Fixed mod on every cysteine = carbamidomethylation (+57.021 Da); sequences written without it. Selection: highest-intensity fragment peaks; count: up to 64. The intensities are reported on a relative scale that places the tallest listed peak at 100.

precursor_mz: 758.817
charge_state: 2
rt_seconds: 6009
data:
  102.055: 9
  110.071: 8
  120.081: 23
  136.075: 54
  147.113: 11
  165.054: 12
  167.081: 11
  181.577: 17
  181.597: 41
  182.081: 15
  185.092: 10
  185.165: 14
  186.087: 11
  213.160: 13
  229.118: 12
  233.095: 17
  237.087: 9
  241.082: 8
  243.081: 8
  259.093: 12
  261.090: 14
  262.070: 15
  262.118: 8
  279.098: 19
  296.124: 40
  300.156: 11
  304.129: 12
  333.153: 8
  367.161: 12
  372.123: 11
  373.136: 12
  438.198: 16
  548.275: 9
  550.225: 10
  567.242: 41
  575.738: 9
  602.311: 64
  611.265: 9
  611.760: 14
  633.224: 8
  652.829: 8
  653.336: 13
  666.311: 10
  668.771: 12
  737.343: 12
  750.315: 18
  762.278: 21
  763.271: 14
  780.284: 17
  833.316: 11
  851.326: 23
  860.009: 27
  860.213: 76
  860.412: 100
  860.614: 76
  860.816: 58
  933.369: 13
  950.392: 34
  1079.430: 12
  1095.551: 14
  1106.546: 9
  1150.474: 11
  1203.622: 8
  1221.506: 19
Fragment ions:
ion	m/z
a1	102.055
imm. F	120.081
imm. Y	136.075
y1	182.081
int AN	186.087
int VE	229.118
a2	233.095
int EE-H2O	241.082
b2-H2O	243.081
int EE	259.093
b2	261.090
int NF	262.118
y2-NH3	279.098
y2	296.124
int AVE	300.156
int NFA	333.153
y3	367.161
b3-H2O	372.123
int EEN	373.136
y4	438.198
y5	567.242
b5	633.224
y6	666.311
y7	737.343
b6-H2O	762.278
b6-NH3	763.271
b6	780.284
b7-H2O	833.316
b7	851.326
b8-NH3	933.369
b8	950.392
b9	1079.430
b10	1150.474
b11	1221.506
Candidate: EMEENFAVEAANY, firm
PTMs: none
Elemental formula: C65H93N15O25S
Intensity explained: 45%
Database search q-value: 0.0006
Order not shown by the fragments: E1-M2, E3-N5

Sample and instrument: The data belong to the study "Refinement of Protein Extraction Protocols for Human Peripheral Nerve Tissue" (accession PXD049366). The biological source of the sample is Homo sapiens. Sample details: material: sural nerve tissue, fresh frozen; extract: RIPA buffer then 8 M urea, Bullet Blender; dose: 4700 µg tissue. The peptides come from proteins digested with trypsin. MS instrument: Orbitrap Eclipse | fragmentation: HCD.